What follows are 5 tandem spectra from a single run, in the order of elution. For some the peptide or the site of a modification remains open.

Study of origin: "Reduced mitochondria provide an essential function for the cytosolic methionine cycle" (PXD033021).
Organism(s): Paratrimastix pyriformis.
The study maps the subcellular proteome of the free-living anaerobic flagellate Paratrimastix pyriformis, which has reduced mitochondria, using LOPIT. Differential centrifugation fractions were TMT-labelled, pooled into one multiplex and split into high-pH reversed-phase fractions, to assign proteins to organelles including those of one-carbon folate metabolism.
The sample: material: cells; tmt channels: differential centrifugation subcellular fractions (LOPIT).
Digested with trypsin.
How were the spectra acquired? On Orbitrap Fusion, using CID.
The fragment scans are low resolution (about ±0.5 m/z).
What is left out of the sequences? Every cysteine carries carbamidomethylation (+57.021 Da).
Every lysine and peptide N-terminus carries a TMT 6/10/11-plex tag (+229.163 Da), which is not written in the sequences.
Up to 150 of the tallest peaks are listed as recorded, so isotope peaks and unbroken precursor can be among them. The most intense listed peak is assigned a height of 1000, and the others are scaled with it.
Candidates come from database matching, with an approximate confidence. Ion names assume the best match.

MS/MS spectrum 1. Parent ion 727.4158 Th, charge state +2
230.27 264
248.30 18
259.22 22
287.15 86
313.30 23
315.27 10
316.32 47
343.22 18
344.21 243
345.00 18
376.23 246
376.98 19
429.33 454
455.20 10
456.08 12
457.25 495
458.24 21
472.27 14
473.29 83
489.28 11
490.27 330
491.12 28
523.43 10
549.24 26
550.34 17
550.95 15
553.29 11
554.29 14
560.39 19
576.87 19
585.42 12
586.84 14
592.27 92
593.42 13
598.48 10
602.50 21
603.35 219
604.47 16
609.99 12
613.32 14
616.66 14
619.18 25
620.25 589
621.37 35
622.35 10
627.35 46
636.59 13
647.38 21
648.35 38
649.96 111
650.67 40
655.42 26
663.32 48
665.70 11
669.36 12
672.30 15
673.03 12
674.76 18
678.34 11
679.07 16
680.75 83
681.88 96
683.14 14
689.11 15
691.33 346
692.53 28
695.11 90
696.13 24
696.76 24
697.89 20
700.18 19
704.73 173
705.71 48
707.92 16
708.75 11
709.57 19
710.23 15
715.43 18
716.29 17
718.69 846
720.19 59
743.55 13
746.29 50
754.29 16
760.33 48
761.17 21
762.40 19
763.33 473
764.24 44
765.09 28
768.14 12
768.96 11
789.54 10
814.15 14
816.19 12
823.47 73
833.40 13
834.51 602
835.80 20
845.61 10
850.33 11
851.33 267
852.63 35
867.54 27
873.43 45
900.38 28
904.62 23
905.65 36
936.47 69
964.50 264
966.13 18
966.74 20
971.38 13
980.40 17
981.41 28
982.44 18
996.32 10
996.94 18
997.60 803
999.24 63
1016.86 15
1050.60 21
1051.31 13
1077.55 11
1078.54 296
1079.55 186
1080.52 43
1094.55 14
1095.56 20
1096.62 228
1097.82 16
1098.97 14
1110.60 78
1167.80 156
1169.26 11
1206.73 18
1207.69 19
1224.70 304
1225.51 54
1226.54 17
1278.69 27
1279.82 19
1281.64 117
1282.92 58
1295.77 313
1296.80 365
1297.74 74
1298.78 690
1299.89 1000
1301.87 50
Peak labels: 376.23: y_1 +K | 490.27: y_2 +N | 603.35: y_3 +L | 763.33: y_4 +C | 834.51: y_5 +A | 997.60: y_6 +Y | 1110.60: y_7 +I | 287.15: b_1 +G | 344.21: b_2 +G | 457.25: b_3 +I | 620.25: b_4 +Y | 691.33: b_5 +A | 851.33: b_6 +C | 964.50: b_7 +L | 1078.54: b_8 +N | 473.29: y_2-17 | 746.29: y_4-17 | 259.22: a_1 | 316.32: a_2 | 429.33: a_3 | 663.32: a_5 | 823.47: a_6 | 936.47: a_7 | 1050.60: a_8 | 718.69: p-18(2+) | 458.24: b_3+i | 491.12: y_2+i | 604.47: y_3+i | 621.37: b_4+i | 764.24: y_4+i | 1079.55: b_8+i
Best candidate: GGIYACLNK (almost certain)
Observed mass: 1452.817 Da | Peptide ends: one end was not made by the enzyme | Residues the ladder does not order: none

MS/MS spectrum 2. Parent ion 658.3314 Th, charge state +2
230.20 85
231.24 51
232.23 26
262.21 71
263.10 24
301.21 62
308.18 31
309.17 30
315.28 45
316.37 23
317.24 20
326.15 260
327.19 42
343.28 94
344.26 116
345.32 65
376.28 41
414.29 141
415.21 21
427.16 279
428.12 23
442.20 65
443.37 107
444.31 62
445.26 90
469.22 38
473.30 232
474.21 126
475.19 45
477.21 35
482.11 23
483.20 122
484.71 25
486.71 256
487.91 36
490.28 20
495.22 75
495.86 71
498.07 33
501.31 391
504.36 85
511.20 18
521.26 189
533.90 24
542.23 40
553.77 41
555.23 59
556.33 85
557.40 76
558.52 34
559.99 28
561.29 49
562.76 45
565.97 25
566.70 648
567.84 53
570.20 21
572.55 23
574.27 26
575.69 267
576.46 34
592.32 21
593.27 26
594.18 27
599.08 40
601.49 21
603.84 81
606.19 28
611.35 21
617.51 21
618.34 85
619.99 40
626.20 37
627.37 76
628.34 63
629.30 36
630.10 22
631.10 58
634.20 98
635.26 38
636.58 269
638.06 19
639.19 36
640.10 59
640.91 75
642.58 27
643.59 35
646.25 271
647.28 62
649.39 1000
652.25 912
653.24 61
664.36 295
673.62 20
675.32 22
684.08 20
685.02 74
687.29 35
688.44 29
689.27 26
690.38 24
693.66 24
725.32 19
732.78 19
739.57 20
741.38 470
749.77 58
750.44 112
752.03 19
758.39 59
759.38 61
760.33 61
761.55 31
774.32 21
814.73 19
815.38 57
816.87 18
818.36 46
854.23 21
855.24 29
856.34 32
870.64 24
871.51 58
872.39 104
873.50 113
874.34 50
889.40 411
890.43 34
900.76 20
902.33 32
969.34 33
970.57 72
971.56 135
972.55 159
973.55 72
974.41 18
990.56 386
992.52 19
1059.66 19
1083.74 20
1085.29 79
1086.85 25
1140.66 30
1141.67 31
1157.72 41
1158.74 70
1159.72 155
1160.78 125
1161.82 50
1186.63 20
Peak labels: 326.15: y_2 +CF | 427.16: y_3 +T | 555.23: y_5 +GA | 652.25: y_6 +P | 815.38: y_7 +Y | 902.33: y_8 +S | 301.21: b_1 +A | 414.29: b_2 +L | 501.31: b_3 +S | 664.36: b_4 +Y | 818.36: b_6 +PG | 889.40: b_7 +A | 990.56: b_8 +T | 634.20: y_6-18 | 483.20: b_3-18 | 646.25: b_4-18 | 871.51: b_7-18 | 972.55: b_8-18 | 473.30: a_3 | 649.39: p-18(2+) | 415.21: b_2+i | 428.12: y_3+i | 635.26: y_6-18+i | 647.28: b_4-18+i | 653.24: y_6+i | 890.43: b_7+i | 973.55: b_8-18+i
Best candidate: ALSYPGATCF (almost certain)
Protein match: Ras-related small GTPase (PAPYR_9381, A0ABQ8UCN6) | Organism: Paratrimastix pyriformis | Observed mass: 1314.648 Da | Peptide ends: one end was not made by the enzyme | Residues the ladder does not order: C9-F10

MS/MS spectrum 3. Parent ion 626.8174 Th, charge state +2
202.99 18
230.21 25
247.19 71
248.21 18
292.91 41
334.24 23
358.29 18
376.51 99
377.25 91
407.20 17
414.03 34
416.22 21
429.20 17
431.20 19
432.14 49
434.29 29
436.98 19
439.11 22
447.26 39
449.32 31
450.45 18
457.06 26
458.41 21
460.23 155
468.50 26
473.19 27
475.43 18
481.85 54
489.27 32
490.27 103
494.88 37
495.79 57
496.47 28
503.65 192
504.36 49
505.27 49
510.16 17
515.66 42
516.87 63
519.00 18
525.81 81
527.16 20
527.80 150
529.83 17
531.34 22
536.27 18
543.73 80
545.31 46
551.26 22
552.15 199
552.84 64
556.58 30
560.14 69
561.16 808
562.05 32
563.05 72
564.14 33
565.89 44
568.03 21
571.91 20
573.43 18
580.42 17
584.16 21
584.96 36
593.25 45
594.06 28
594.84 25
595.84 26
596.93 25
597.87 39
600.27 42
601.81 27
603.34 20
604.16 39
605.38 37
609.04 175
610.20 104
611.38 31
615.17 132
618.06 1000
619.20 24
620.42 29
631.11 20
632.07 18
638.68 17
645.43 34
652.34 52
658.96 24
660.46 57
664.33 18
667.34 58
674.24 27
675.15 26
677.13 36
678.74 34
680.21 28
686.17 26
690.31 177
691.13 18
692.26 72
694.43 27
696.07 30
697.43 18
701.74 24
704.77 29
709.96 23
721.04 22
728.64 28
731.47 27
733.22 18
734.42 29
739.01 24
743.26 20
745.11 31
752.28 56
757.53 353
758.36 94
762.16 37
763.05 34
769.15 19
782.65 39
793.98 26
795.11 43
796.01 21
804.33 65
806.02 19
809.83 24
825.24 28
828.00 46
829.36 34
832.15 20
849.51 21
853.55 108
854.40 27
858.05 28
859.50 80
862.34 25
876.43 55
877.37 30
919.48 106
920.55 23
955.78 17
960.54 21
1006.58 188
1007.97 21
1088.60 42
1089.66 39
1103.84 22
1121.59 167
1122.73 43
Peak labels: 247.19: y_2 +DL | 334.24: y_3 +S | 692.26: y_6 +END | 876.43: y_8 +LA | 377.25: b_1 +F | 490.27: b_2 +L | 561.16: b_3 +A | 690.31: b_4 +E | 919.48: b_6 +ND | 1006.58: b_7 +S | 1121.59: b_8 +D | 674.24: y_6-18 | 859.50: y_8-17 | 618.06: p-18(2+) | 562.05: b_3+i | 691.13: b_4+i | 877.37: y_8+i | 920.55: b_6+i | 1122.73: b_8+i
Best candidate: FLAENDSDL (almost certain)
Protein match: Nodal modulator 3 (PAPYR_3891, A0ABQ8UQM5) | Organism: Paratrimastix pyriformis | Observed mass: 1251.620 Da | Peptide ends: one end was not made by the enzyme | Residues the ladder does not order: N5-D6

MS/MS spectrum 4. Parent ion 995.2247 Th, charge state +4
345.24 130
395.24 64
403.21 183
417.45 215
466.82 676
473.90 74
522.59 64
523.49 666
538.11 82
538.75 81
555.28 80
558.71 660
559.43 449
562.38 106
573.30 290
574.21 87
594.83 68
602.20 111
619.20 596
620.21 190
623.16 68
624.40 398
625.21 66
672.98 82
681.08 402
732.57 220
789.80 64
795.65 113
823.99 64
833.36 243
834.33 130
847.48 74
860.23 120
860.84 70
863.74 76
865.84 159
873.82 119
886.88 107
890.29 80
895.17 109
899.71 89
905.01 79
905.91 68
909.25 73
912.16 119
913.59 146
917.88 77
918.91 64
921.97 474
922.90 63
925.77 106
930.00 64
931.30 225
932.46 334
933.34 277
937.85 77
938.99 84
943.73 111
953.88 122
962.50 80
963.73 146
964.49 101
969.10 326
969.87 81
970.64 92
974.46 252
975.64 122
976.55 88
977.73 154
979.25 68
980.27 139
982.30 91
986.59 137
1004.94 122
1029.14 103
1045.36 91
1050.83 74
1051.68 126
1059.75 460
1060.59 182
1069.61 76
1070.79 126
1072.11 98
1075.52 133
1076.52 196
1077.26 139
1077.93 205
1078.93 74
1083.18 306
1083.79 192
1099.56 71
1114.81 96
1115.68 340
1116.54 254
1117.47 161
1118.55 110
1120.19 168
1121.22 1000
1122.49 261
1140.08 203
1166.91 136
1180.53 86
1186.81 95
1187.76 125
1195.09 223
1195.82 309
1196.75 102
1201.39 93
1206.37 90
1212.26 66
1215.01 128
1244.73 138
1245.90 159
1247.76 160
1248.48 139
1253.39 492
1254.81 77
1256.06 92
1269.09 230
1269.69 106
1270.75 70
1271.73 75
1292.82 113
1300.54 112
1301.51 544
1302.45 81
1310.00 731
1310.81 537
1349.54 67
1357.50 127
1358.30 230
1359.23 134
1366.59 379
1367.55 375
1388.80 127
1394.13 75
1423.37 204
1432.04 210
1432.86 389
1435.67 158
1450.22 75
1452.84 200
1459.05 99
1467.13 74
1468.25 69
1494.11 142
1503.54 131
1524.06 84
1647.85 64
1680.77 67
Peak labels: 345.24: y_3 +VAR | 562.38: y_5 +GC | 619.20: y_6 +G | 732.57: y_7 +L | 974.46: y_9 +NQ | 1075.52: y_10 +T | 594.83: y_11(2+) +L | 1059.75: y_19(2+) | 1166.91: y_21(2+) +TI | 1195.09: y_22(2+) +G | 1366.59: y_25(2+) +LND | 1432.04: y_26(2+) +M | 1467.13: y_27(2+) +A | 1524.06: y_28(2+) +L | 573.30: b_3 +NNN(+0.98) | 833.36: b_5 +PY | 932.46: b_6 +V | 523.49: b_7(2+) +L | 1247.76: b_9 +AM | 1069.61: b_17(2+) | 1195.82: b_19(2+) +DH | 555.28: b_3-18 | 1099.56: b_8-17 | 681.08: y_13(2+) or b_10(2+) | 1310.00: y_24(2+) or b_21(2+) | 574.21: b_3+i | 620.21: y_6+i | 834.33: b_5+i | 975.64: y_9+i
Best candidate: NNN(+0.98)PYVLAMLNDGTINYDHNNDGLTNQLGGCVAR (less likely); or NN(+0.98)NPYVLAMLNDGTINYDHNNDGLTNQLGGCVAR (less likely); or N(+0.98)NNPYVLAMLNDGTINYDHNNDGLTNQLGGCVAR (less likely)
Protein match: L-type lectin-like domain-containing protein (PAPYR_3401, A0ABQ8URN2) | Organism: Paratrimastix pyriformis | Observed mass: 3976.870 Da

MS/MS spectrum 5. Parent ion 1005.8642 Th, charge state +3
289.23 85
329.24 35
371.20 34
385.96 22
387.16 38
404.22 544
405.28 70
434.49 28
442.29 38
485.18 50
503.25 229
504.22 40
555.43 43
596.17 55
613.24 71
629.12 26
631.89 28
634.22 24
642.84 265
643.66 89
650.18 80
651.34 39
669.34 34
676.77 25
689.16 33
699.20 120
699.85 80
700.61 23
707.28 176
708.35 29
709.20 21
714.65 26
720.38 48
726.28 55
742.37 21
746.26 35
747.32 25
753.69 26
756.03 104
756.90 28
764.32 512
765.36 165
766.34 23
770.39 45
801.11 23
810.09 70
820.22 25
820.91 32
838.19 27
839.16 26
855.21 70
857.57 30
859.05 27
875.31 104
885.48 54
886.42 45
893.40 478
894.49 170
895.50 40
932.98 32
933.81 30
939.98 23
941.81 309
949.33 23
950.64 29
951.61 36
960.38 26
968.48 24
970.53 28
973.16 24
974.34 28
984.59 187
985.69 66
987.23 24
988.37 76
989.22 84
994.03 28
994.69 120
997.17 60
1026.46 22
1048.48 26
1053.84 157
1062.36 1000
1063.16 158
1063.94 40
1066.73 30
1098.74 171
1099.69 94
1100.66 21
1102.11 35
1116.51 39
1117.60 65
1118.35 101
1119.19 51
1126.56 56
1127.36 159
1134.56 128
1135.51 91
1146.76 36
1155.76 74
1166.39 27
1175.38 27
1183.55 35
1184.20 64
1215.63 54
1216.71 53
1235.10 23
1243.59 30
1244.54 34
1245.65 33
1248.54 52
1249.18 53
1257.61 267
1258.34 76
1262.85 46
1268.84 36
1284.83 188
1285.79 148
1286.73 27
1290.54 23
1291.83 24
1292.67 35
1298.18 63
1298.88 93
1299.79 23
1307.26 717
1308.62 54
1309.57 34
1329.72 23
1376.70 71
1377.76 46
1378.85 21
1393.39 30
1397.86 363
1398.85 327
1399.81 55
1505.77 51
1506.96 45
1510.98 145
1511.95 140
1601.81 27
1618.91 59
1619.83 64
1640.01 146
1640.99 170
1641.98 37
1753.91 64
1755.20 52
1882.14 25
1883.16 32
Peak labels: 289.23: y_3 +GGR | 404.22: y_4 +N(+0.98) | 503.25: y_5 +V | 650.18: y_6 +F | 707.28: y_7 +G | 764.32: y_8 +G | 893.40: y_9 +E | 1134.56: y_11 +QI | 631.89: y_12(2+) +Q | 1376.70: y_13 +N | 1505.77: y_14 +E | 1618.91: y_15 +L | 810.09: y_15(2+) | 329.24: b_1 +V | 442.29: b_2 +L | 555.43: b_3 +L | 669.34: b_4 +N | 770.39: b_5 +T | 885.48: b_6 +D | 984.59: b_7 +V | 1098.74: b_8 +N | 1284.83: b_9 +W | 1397.86: b_10 +I | 1510.98: b_11 +L | 756.03: b_11(2+) | 1640.01: b_12 +E | 1753.91: b_13 +N | 1882.14: b_14 +Q | 941.81: b_14(2+) | 1062.36: b_16(2+) +QI | 1257.61: b_20(2+) | 875.31: y_9-18 | 405.28: y_4+i | 504.22: y_5+i | 651.34: y_6+i | 708.35: y_7+i | 765.36: y_8+i | 894.49: y_9+i | 985.69: b_7+i | 1099.69: b_8+i | 1135.51: y_11+i | 1285.79: b_9+i | 1377.76: y_13+i | 1398.85: b_10+i | 1506.96: y_14+i | 1511.95: b_11+i | 1619.83: y_15+i | 1640.99: b_12+i | 1883.16: b_14+i
Best candidate: VLLNTDVNWILENQQIEGGFVN(+0.98)GGR (highly likely)
Protein match: Tryptophanase (PAPYR_1484, A0ABQ8UYJ3) | Organism: Paratrimastix pyriformis | Observed mass: 3014.571 Da | Residues the ladder does not order: Q15-I16, G23-R25